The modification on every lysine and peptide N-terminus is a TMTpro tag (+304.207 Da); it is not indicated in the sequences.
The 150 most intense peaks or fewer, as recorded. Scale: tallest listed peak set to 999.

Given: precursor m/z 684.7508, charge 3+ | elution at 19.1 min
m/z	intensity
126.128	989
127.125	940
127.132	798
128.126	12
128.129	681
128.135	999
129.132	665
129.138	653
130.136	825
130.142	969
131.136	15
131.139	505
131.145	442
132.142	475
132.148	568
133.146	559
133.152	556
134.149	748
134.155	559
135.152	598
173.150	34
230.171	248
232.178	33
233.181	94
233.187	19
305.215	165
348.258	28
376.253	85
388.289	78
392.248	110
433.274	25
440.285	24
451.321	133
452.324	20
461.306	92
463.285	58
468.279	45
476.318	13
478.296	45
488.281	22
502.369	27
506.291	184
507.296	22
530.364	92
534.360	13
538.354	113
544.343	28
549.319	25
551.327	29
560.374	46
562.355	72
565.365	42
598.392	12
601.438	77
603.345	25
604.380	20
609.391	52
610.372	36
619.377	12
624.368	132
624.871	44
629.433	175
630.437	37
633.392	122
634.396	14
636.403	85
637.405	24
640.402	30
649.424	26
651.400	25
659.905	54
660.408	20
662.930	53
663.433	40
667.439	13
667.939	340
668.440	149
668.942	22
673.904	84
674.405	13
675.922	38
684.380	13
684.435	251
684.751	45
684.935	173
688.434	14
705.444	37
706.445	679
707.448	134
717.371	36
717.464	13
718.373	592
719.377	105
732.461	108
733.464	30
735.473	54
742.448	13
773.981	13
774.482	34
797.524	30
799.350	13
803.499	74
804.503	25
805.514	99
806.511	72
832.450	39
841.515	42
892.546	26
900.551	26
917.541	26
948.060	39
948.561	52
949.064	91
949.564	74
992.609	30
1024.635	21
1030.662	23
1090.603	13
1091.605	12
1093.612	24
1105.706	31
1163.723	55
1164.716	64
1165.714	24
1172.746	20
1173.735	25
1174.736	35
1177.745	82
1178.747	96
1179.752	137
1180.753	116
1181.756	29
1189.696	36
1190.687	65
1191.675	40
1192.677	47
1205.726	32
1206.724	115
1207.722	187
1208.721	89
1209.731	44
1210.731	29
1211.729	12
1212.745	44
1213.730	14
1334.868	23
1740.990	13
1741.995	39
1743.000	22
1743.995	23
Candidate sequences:
1) SNPDPKVPASK, 0.99
Elemental formula: C73[13C]21H157N17[15N]6O26
Theoretical neutral mass: 2051.2197 Da
Precursor error: +5.3 ppm
Matched intensity: 77%
Bond coverage: 9 of 10
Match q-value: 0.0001
Observed mass: 2051.231 Da
Labelled peaks:
reporter ion: 126.13
reporter ion: 127.13
reporter ion: 127.13
reporter ion: 128.13
reporter ion: 128.13
reporter ion: 128.14
reporter ion: 129.13
reporter ion: 129.14
reporter ion: 130.14
reporter ion: 130.14
reporter ion: 131.14
reporter ion: 131.14
reporter ion: 131.15
reporter ion: 132.14
reporter ion: 132.15
reporter ion: 133.15
reporter ion: 133.15
reporter ion: 134.15
reporter ion: 134.16
reporter ion: 135.15
intact tag: 305.22
b1+: 392.25
y1+: 451.32
y1+ M+1: 452.32
a2+: 478.30
b2-H2O+: 488.28
b2+: 506.29
b2+ M+1: 507.30
y2+: 538.35
b3+: 603.35
y3+: 609.39
b6++: 624.37
b6++ M+1: 624.87
internal PKV: 629.43
internal PKV M+1: 630.44
y7++: 667.94
y7++ M+1: 668.44
y7++ M+2: 668.94
b7++: 673.90
b7++ M+1: 674.41
prec+++: 684.75
y4-H2O+: 688.43
y4+: 706.45
y4+ M+1: 707.45
b4+: 718.37
b4+ M+1: 719.38
internal PDPK: 742.45
y9++: 773.98
internal PKVPA: 797.52
y5+: 805.51
y5+ M+1: 806.51
internal PDPKV: 841.52
y7+: 1334.87

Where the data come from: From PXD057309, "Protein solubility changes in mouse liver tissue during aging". Sample origin: Mus musculus. Liver fractions run on short gels, in-gel trypsin digestion, TMT 18-plex labelling, pooled, basic pH reverse-phase offline fractionation, nano C18 acidic LC-MS/MS (90 min) in data-dependent HCD mode. Sample conditions: run type: fraction series; material: liver; fraction: 48. Enzymatic digestion was performed using trypsin. Setup: Orbitrap Exploris 480, HCD.